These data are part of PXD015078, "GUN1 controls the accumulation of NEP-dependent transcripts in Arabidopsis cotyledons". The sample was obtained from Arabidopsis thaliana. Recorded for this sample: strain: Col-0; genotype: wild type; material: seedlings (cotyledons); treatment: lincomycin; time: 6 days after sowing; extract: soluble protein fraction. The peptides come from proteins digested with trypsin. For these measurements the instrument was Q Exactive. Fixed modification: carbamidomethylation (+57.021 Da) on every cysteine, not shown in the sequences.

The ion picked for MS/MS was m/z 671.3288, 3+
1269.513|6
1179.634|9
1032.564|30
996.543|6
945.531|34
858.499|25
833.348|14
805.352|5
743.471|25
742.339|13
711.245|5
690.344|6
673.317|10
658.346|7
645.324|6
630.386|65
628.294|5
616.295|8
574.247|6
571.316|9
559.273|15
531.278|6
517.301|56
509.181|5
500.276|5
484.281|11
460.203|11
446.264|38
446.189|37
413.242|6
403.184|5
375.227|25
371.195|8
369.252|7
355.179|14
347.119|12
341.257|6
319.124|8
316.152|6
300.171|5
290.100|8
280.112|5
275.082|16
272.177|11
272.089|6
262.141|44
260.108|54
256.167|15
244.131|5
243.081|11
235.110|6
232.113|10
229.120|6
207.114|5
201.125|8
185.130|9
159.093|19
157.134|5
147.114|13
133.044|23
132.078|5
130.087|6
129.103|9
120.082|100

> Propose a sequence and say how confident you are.
VCWLGGCFSSDILAAIDK 99%

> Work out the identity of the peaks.
120.082 -> imm(F) | 129.103 -> y1-H2O | 130.087 -> y1-NH3 | 133.044 -> imm(C(cam)) | 147.114 -> y1 | 157.134 -> internal-LA-CO | 159.093 -> imm(W) | 185.130 -> internal-LA | 201.125 -> internal-DI-CO | 207.114 -> internal-FS-CO | 229.120 -> internal-DI | 232.113 -> a2 | 235.110 -> internal-FS | 244.131 -> y2-H2O | 256.167 -> internal-LAA | 260.108 -> b2 | 262.141 -> y2 | 272.089 -> internal-SSD-H2O | 272.177 -> internal-WL-CO | 275.082 -> internal-GGC | 290.100 -> internal-SSD | 300.171 -> internal-WL | 316.152 -> internal-SDI | 319.124 -> internal-CW-CO | 347.119 -> internal-CW | 369.252 -> internal-ILAA | 371.195 -> internal-AAID | 375.227 -> y3 | 403.184 -> internal-SSDI | 413.242 -> internal-DILA | 446.189 -> b3 | 446.264 -> y4 | 460.203 -> internal-CWL | 500.276 -> y5-NH3 | 517.301 -> y5 | 531.278 -> a4 | 559.273 -> b4 | 616.295 -> b5 | 630.386 -> y6 | 645.324 -> a6 | 673.317 -> b6 | 743.471 -> y7 | 805.352 -> a7 | 833.348 -> b7 | 858.499 -> y8 | 945.531 -> y9 | 1032.564 -> y10 | 1179.634 -> y11 | 1269.513 -> b11